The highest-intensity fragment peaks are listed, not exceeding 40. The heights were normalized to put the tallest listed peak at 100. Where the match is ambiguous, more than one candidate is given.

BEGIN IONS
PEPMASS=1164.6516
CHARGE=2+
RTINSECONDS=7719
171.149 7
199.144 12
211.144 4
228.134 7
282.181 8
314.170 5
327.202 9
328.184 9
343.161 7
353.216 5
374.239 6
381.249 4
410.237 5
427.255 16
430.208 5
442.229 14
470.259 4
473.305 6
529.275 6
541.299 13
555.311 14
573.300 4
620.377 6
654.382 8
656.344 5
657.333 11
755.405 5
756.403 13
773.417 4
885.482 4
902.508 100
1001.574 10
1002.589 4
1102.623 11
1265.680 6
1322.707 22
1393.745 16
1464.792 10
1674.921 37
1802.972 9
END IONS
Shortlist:
  VVIDVGAPLAAGYTVPGQFVQVK: 0.99
Molecular formula: C109H174N26O30; Calculated monoisotopic mass: 2327.2889 Da; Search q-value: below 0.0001; From protein: FAD-binding FR-type domain-containing protein (CHLRE_01g000350v5, A0A2K3E4N1); Position in protein: 208-230; Order not fixed by the main ion series: I3-D4, G6-A7, P8-L9, P16-Q18, Q21-K23
Peak annotations: {"y3": 374.239, "y4": 473.305, "y5": 620.377, "y8": 902.508, "y9": 1001.574, "y10": 1102.623, "y11": 1265.680, "y12": 1322.707, "y13": 1393.745, "y14": 1464.792, "y16": 1674.921, "y18": 1802.972, "b2": 199.144, "b4": 427.255, "b7": 654.382, "y8-17": 885.482, "a2": 171.149, "internal-PL": 211.144, "internal-VQ": 228.134, "internal-APL": 282.181, "internal-VQV": 327.202, "internal-VID": 328.184, "internal-DVGA": 343.161, "internal-APLA": 353.216, "internal-PLAAG": 410.237, "internal-PGQF": 430.208, "internal-PGQFV": 529.275, "internal-PLAAGY": 573.300, "internal-PGQFVQ": 657.333}

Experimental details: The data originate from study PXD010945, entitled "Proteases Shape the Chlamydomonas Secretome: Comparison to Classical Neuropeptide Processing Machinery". Sampled organism(s): Chlamydomonas reinhardtii. Sample details: material: soluble secretome of mating gametes; extract: SDS-PAGE gel slice, tryptic digest. For digestion, trypsin was used. Acquired on Orbitrap Fusion.